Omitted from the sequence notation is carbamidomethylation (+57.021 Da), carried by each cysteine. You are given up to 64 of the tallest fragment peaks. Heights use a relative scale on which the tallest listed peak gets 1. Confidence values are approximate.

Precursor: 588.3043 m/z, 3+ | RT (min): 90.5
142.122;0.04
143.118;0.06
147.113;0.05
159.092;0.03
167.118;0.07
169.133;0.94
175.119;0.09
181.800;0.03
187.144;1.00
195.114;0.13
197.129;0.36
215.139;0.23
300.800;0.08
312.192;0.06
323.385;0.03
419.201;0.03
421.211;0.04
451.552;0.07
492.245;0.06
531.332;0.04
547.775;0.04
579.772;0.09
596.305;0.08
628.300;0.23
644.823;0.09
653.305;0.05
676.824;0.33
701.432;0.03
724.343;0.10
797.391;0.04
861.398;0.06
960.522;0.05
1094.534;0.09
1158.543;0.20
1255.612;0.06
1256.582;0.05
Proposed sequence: TLPVPPPEAHASMM(ox)LR (tentative); TLPVPPPEAHASM(ox)MLR (tentative)
The doubt is over which residue is modified.
Source protein: Glutathione S-transferase theta-2 (Gstt2, P30713)
Location: 224-239
Organism: Rattus norvegicus
Fragment ions (first sequence):
175.119 → y(1)
653.305 → y(5)
724.343 → y(6)
861.398 → y(7)
1158.543 → y(10)
579.772 → y(10)++
1255.612 → y(11)
628.300 → y(11)++
676.824 → y(12)++
215.139 → b(2)
312.192 → b(3)
1094.534 → y(10)-CH4SO
547.775 → y(10)-CH4SO++
596.305 → y(11)-CH4SO++
644.823 → y(12)-CH4SO++
197.129 → b(2)-H2O
187.144 → a(2)
167.118 → int. PP-CO
195.114 → int. PP
492.245 → int. PPPEA

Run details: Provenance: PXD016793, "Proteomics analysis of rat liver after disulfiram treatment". Sample source (organism): Rattus norvegicus. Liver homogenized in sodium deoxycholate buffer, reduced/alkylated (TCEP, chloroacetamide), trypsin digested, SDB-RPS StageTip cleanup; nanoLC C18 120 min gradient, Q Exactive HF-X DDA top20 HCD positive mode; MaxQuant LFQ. Peptides were generated by digestion with trypsin. Fragmentation was done with HCD.